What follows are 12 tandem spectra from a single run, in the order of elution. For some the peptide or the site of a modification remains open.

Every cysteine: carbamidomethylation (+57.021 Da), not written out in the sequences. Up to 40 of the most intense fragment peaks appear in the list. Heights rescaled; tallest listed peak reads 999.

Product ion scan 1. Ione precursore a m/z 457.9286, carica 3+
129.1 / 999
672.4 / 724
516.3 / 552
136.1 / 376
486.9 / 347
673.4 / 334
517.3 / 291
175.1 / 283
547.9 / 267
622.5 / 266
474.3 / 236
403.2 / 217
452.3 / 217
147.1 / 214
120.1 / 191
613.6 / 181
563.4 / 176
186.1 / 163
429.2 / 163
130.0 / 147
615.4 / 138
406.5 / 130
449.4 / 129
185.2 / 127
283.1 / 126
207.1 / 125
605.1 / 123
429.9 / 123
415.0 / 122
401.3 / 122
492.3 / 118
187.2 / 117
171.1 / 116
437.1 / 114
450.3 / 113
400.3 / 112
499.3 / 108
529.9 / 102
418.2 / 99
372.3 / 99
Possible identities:
  KGTIN[Deamidated]GKGVLNNR: 0.95
What each peak is: 175.1 [y1] | 186.1 [b2] | 372.3 [a4] | 400.3 [b4] | 403.2 [y3] | 429.2 [y8(2+) or b9(2+)] | 486.9 [y9(2+)] | 499.3 [y4-NH3] | 516.3 [y4] | 615.4 [y5] | 622.5 [y12(2+)] | 672.4 [y6] | 673.4 [y6+i]

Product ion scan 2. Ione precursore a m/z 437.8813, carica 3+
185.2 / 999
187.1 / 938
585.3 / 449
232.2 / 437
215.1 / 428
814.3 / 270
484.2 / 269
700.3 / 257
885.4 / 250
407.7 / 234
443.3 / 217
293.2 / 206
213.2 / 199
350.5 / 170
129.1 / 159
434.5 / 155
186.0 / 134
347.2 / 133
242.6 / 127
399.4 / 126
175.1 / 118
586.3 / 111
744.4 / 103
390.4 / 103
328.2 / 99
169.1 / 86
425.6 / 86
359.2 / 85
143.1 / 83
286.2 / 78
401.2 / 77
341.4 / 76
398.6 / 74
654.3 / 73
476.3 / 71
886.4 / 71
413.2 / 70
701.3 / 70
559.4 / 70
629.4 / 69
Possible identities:
  LVDVANN[Deamidated]THDGR: 0.95
What each peak is: 175.1 [y1] | 185.2 [a2] | 213.2 [b2] | 215.1 [y2-NH3] | 232.2 [y2] | 242.6 [y4(2+)] | 293.2 [y5(2+)] | 328.2 [b3] | 347.2 [y3] | 350.5 [y6(2+)] | 398.6 [y7-H2O(2+)] | 407.7 [y7(2+)] | 443.3 [y8(2+)] | 484.2 [y4] | 585.3 [y5] | 586.3 [y5+i] | 700.3 [y6] | 701.3 [y6+i] | 814.3 [y7] | 885.4 [y8] | 886.4 [y8+i]

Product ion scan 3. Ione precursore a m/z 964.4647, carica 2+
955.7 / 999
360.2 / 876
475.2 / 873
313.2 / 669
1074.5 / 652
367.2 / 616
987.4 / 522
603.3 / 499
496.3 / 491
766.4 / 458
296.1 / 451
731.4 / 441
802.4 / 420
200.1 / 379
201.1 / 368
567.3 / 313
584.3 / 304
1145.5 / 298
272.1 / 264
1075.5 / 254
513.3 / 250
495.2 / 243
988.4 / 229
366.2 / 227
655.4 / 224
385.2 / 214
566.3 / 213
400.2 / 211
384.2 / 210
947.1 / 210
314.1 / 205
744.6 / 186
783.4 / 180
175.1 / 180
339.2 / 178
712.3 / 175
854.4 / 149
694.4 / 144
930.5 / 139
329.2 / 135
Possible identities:
  QALAEAQAASGQAQQN[Deamidated]GQR: 0.98
What each peak is: 175.1 [y1] | 200.1 [b2] | 296.1 [b3-NH3] | 313.2 [b3] | 360.2 [y3] | 366.2 [b4-H2O] | 367.2 [b4-NH3] | 384.2 [b4] | 475.2 [y4] | 495.2 [b5-H2O] | 496.3 [b5-NH3] | 513.3 [b5] | 566.3 [b6-H2O] | 567.3 [b6-NH3] | 584.3 [b6] | 603.3 [y5] | 694.4 [b7-H2O] | 712.3 [b7] | 731.4 [y6] | 766.4 [b8-NH3] | 783.4 [b8] | 802.4 [y7] | 854.4 [b9] | 930.5 [y8] | 955.7 [precursor-H2O(2+)] | 987.4 [y9] | 988.4 [y9+i] | 1074.5 [y10] | 1075.5 [y10+i] | 1145.5 [y11]

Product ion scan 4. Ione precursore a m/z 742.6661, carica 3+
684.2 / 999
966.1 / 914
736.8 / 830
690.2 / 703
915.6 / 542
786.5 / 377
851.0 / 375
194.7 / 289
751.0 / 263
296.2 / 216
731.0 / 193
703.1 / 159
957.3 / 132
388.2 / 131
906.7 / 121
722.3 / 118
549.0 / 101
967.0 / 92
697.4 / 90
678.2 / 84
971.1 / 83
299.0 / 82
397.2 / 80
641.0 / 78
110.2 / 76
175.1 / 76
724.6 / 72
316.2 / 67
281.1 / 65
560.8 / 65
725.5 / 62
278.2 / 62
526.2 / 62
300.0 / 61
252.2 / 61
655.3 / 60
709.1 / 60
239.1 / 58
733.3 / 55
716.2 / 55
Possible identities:
  TGHTEEAGYGFTGSAEQN[Deamidated]GRR: 0.90
What each peak is: 110.2 [H immonium] | 175.1 [y1] | 194.7 [y3(2+)] | 252.2 [y4(2+)] | 278.2 [b3-H2O] | 296.2 [b3] | 316.2 [y5(2+)] | 388.2 [y3] | 397.2 [b4] | 526.2 [b5] | 641.0 [y12(2+)] | 655.3 [b6] | 690.2 [y19(3+)] | 703.1 [y20-H2O(3+)] | 722.3 [y13(2+)] | 736.8 [precursor-H2O(3+)] | 751.0 [y14(2+)] | 786.5 [y15(2+)] | 851.0 [y16(2+)] | 906.7 [y17-H2O(2+)] | 915.6 [y17(2+)] | 966.1 [y18(2+)]

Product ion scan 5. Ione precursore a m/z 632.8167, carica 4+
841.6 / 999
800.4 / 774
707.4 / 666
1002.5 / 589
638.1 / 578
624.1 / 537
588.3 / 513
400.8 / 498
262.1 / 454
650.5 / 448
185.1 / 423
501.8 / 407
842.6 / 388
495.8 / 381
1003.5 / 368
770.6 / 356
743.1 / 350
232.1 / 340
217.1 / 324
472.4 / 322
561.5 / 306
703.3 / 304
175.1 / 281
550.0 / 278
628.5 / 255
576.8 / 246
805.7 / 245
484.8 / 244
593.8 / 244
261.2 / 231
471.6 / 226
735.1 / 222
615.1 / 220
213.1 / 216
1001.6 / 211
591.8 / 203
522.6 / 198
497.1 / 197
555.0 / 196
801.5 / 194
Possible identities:
  VRPFKPQNMSNNAAATPDGGEIGR as its M+1 isotope: 0.60
  VRPFKPQN[Deamidated]MSNNAAATPDGGEIGR: 0.20
  VRPFKPQ[Deamidated]NMSNNAAATPDGGEIGR: 0.05
What each peak is (first sequence): 175.1 [y1] | 232.1 [y2] | 400.8 [y8(2+)] | 495.8 [b13(3+)] | 550.0 [b9(2+)] | 576.8 [b16(3+)] | 588.3 [y6] | 615.1 [y13(2+)] | 650.5 [b11(2+)] | 703.3 [y7] | 707.4 [b12(2+) or b6-H2O] | 743.1 [b13(2+)] | 800.4 [y8] | 801.5 [y8+i]

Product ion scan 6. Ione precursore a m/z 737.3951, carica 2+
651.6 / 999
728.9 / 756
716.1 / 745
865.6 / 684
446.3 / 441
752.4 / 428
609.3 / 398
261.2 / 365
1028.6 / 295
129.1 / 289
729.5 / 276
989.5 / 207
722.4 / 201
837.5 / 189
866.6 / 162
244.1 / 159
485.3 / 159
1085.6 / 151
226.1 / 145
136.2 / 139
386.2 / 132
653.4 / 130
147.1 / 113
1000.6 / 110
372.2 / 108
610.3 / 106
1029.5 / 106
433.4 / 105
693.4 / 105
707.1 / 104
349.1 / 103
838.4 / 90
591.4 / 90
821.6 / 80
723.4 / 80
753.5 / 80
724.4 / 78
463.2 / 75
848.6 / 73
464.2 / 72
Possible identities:
  [Carbamyl]-EGRVPAVIYGQNK: 0.70
What each peak is: 129.1 [y1-H2O] | 136.2 [Y immonium] | 147.1 [y1] | 244.1 [y2-NH3] | 261.2 [y2] | 372.2 [y3-NH3] | 386.2 [b3] | 433.4 [b8(2+)] | 446.3 [y4] | 485.3 [b4] | 609.3 [y5] | 610.3 [y5+i] | 651.6 [y12(2+)] | 653.4 [b6] | 722.4 [y6] | 723.4 [y6+i] | 752.4 [b7] | 753.5 [b7+i] | 821.6 [y7] | 848.6 [b8-NH3] | 865.6 [b8] | 866.6 [b8+i] | 989.5 [y9] | 1028.6 [b9] | 1029.5 [b9+i] | 1085.6 [b10]

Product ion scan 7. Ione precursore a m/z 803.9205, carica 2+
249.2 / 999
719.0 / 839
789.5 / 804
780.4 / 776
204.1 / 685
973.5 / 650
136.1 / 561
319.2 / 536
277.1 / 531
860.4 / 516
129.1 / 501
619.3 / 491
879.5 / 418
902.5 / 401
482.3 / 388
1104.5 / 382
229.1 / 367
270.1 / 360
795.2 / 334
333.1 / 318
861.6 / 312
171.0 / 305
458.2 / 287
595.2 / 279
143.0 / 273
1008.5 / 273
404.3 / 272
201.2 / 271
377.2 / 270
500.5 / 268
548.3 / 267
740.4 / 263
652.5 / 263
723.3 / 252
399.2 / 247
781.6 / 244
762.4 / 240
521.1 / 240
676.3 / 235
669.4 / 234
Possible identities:
  GIVEEAEVGKIYN[Deamidated]GK: 0.99
What each peak is: 129.1 [y1-H2O] | 136.1 [Y immonium] | 143.0 [a2] | 171.0 [b2] | 204.1 [y2] | 270.1 [b3] | 319.2 [y3] | 399.2 [b4] | 482.3 [y4] | 595.2 [y5] | 669.4 [y12(2+)] | 719.0 [y13(2+)] | 723.3 [y6] | 762.4 [y7-H2O] | 780.4 [y7] | 781.6 [y7+i] | 795.2 [precursor-H2O(2+)] | 879.5 [y8] | 1008.5 [y9]

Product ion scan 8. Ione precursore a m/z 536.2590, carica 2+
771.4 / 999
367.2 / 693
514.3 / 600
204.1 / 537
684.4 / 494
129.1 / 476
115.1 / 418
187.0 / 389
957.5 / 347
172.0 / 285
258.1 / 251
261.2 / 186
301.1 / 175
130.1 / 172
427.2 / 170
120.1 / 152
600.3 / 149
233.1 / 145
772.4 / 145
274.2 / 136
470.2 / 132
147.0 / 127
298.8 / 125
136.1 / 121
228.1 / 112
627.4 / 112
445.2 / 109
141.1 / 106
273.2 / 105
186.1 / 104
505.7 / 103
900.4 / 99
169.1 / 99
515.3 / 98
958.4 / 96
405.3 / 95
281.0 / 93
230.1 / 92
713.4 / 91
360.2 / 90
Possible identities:
  [Carbamyl]-AGESGLFYGK: 0.90
What each peak is: 115.1 [b1] | 120.1 [F immonium] | 129.1 [y1-H2O] | 136.1 [Y immonium] | 147.0 [y1] | 172.0 [b2] | 186.1 [y2-H2O] | 204.1 [y2] | 273.2 [a3] | 301.1 [b3] | 360.2 [a4] | 367.2 [y3] | 427.2 [b5-H2O] | 445.2 [b5] | 514.3 [y4] | 515.3 [y4+i] | 627.4 [y5] | 684.4 [y6] | 771.4 [y7] | 772.4 [y7+i] | 900.4 [y8] | 957.5 [y9] | 958.4 [y9+i]

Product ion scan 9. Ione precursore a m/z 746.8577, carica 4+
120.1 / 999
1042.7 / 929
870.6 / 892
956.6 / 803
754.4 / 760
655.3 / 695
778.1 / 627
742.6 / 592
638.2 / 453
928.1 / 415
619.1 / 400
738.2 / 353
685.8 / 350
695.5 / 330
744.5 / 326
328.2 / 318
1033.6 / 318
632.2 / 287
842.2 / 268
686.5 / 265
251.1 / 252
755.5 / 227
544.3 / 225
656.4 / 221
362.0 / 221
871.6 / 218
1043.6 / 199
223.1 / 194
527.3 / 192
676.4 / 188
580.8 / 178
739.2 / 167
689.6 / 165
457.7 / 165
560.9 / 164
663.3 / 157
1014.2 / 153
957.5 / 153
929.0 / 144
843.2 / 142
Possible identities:
  HIEFQVFGDGN[Deamidated]GQAIHLGERDCSLQR: 0.90
What each peak is: 120.1 [F immonium] | 223.1 [a2] | 251.1 [b2] | 328.2 [b5(2+)] | 362.0 [b3-H2O] | 527.3 [b4] | 560.9 [y9(2+)] | 580.8 [y15(3+)] | 619.1 [y16(3+)] | 638.2 [y17(3+) or b5-NH3] | 655.3 [b5] | 656.4 [b5+i] | 663.3 [y5] | 676.4 [y18(3+)] | 685.8 [y11(2+)] | 695.5 [y19(3+)] | 744.5 [y20(3+)] | 754.4 [b6] | 755.5 [b6+i] | 778.1 [y13(2+) or y6] | 842.2 [y14(2+)] | 870.6 [y15(2+)] | 928.1 [y16(2+)] | 956.6 [y17(2+)] | 1014.2 [y18(2+)] | 1042.7 [y19(2+)]

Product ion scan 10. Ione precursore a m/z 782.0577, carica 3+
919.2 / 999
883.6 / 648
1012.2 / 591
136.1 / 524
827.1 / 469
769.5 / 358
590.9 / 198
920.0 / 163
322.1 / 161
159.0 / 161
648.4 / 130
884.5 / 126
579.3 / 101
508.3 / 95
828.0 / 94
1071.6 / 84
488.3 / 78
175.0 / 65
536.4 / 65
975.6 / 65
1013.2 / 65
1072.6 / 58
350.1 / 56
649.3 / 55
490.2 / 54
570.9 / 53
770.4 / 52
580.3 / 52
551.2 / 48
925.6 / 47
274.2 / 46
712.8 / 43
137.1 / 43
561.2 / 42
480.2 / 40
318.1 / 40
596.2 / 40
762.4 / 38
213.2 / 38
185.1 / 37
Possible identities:
  TGYWAIDLEDRVSTTQGYLR: 0.99
What each peak is: 136.1 [Y immonium] | 175.0 [y1] | 322.1 [b3] | 480.2 [a4] | 508.3 [y4 or b4] | 551.2 [a5] | 561.2 [b5-H2O] | 579.3 [b5] | 580.3 [b5+i] | 590.9 [y10(2+)] | 648.4 [y11(2+)] | 712.8 [y12(2+)] | 769.5 [y13(2+)] | 827.1 [y14(2+)] | 883.6 [y15(2+)] | 919.2 [y16(2+) or b16(2+)] | 925.6 [y8] | 1012.2 [y17(2+)]

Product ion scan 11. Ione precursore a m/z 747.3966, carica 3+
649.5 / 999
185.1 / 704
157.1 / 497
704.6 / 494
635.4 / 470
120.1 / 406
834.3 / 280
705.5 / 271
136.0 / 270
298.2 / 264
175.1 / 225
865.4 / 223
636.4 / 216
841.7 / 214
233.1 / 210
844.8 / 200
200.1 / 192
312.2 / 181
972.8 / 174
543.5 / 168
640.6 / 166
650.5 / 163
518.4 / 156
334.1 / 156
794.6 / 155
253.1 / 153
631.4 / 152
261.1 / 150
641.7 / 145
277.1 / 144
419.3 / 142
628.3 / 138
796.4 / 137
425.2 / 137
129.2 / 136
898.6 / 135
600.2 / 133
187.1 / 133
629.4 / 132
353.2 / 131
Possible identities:
  ALIFEGLAQPN[Deamidated]GYTEPLLHR: 0.40
What each peak is: 120.1 [F immonium] | 136.0 [Y immonium] | 157.1 [a2 or y1-H2O] | 175.1 [y1] | 185.1 [b2] | 298.2 [b3] | 312.2 [y2] | 425.2 [y3] | 543.5 [y9(2+)] | 631.4 [b6] | 635.4 [y5] | 636.4 [y5+i] | 649.5 [y11(2+)] | 794.6 [b15-H2O(2+)] | 796.4 [y14-H2O(2+)] | 834.3 [y15(2+)] | 865.4 [y7] | 898.6 [y16(2+)]

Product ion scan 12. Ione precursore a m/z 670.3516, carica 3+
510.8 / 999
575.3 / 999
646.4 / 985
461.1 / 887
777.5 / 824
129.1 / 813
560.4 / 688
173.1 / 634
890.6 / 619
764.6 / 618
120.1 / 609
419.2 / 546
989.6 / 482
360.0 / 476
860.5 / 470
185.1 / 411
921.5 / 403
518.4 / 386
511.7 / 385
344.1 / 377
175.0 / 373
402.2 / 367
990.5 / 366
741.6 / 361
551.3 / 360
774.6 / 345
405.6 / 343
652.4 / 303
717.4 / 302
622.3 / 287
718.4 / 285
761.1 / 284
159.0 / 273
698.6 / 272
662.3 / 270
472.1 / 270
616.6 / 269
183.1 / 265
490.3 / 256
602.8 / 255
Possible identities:
  [Carbamyl]-HGIAEAGNQVVLMAGVPFR: 0.30
What each peak is: 120.1 [F immonium] | 175.0 [y1] | 419.2 [y3] | 461.1 [b9(2+)] | 510.8 [b10(2+)] | 518.4 [y4] | 551.3 [b5] | 560.4 [b11(2+)] | 575.3 [y5] | 616.6 [b12(2+)] | 622.3 [b6] | 646.4 [y6] | 662.3 [b7-NH3] | 777.5 [y7] | 890.6 [y8] | 921.5 [b9] | 989.6 [y9] | 990.5 [y9+i]

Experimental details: Organisms in this study: Rhizobium sp. Leaf68 and Sphingomonas sp. Leaf257. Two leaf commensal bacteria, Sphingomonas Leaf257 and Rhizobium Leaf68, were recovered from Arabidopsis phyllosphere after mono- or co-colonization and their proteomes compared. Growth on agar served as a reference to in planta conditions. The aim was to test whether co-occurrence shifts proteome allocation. Cell pellets lysed in urea with sonication, reduced, alkylated, trypsin digested, C18 desalted; analysed by nanoUPLC on Orbitrap Fusion Tribrid, 3% ACN/0.1% FA resolubilization. Proteins were subjected to digestion with trypsin. How were the spectra acquired? On Orbitrap Fusion, using HCD. Fragment tolerance: 0.5 m/z.